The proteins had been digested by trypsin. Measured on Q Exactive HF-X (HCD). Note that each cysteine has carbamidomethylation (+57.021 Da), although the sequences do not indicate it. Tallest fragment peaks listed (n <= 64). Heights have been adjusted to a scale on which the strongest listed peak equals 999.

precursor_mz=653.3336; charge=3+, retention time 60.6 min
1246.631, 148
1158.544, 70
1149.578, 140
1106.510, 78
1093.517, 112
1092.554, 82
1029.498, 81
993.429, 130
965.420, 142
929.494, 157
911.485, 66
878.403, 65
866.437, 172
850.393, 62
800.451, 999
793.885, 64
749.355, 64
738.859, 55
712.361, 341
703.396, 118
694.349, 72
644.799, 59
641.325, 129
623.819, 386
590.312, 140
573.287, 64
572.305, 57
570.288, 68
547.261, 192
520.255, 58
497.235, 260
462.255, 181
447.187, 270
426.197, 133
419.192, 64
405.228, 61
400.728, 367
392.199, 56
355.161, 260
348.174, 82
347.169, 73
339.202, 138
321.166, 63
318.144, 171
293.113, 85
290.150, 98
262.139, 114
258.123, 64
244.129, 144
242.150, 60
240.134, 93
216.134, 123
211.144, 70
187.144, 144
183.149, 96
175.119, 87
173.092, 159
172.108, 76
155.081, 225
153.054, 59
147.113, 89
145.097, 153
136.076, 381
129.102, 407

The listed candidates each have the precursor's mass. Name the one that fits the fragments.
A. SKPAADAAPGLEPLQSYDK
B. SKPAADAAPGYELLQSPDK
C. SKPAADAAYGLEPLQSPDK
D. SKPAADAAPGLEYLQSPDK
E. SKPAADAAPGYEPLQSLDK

Chosen: E (SKPAADAAPGYEPLQSLDK).

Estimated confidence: very high
Peak assignments:
  800.451 y7
  129.102 y1-18
  623.819 y11^2+
  136.076 imm(Y)
  400.728 y7^2+
  712.361 b8
  447.187 internal PGYE
  497.235 internal PAADAA
  355.161 internal PAAD
  155.081 internal PG
  462.255 y4
  866.437 b10
  318.144 internal PGY
  929.494 y8
  1246.631 y11
  244.129 y2-18
  590.312 y5
  1149.578 y10
  339.202 internal PLQ
  426.197 internal PAADA
  641.325 b7
  216.134 b2
  703.396 y6
  262.139 y2
  183.149 internal PL-28
  240.134 internal PAA
  147.113 y1
  293.113 internal YE
  1092.554 y9
  348.174 b8-17^2+
  1029.498 b11
  694.349 b8-18
  211.144 internal PL
  1158.544 b12
  570.288 b6
  911.485 y8-18
  573.287 y5-17
  321.166 b7^2+
  242.150 internal LQ
  572.305 y5-18